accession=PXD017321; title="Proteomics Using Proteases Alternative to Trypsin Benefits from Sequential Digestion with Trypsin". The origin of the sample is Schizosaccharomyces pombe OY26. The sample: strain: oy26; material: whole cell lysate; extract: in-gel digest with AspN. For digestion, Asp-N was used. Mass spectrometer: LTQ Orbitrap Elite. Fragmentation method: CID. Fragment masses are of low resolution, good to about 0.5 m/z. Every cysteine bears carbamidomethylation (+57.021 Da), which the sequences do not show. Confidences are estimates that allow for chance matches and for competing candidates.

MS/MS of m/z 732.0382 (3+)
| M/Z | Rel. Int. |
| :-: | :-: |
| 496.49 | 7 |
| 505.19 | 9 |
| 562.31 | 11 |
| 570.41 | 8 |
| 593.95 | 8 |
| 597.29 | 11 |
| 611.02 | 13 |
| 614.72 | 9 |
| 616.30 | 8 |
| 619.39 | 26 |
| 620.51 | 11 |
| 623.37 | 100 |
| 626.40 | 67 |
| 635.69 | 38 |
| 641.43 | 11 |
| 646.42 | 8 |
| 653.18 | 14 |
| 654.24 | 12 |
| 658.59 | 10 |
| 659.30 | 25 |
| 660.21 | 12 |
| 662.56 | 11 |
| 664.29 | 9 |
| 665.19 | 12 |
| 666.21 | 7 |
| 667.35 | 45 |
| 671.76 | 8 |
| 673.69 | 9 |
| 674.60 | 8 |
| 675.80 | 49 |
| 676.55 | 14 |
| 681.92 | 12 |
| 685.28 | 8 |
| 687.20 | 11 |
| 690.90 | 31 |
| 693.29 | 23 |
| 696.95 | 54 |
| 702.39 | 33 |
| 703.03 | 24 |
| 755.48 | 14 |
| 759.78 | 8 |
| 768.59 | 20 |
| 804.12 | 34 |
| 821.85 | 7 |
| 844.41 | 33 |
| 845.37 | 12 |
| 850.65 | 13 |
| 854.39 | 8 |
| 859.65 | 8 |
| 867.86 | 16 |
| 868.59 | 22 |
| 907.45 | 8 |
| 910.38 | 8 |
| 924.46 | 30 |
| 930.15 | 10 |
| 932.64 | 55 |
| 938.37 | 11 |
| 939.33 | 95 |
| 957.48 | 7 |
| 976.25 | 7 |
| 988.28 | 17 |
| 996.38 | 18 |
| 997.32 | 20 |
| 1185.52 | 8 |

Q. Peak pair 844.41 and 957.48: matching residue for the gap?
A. With a residue mass of 113.08, leucine or isoleucine (L/I) matches the gap of 113.07.

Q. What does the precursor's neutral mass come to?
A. Neutral mass = 3 × (m/z − 1.00728) = 2193.093 Da.

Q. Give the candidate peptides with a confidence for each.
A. DKHHQTYVNNLNAAQEKLA, probability 99%

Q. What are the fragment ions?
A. b16(2+) 932.64; b11(2+) 675.80; b14(2+) 804.12; y8 844.41; b18(3+) 702.39; b10(2+) 619.39; y6 659.30; b13(2+) 768.59; b15(2+) 867.86; y6 M+1 660.21; y8 M+1 845.37; b9(2+) 562.31; b7 910.38; y16(2+) 907.45; b5 646.42; y11 1185.52; y5-18 570.41; y9 957.48; y17(2+) 976.25

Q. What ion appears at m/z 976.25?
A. m/z 976.25 represents y17(2+), namely the last 17 residues (HHQTYVNNLNAAQEKLA), charge 2+.

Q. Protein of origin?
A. Superoxide dismutase [Mn], mitochondrial (sod2, Q9UQX0), residues 52 to 70.

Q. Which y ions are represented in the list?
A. y6, y8, y9, y11, y16 and y17.

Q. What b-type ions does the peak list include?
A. b5, b7, b9, b10, b11, b13, b14, b15, b16 and b18.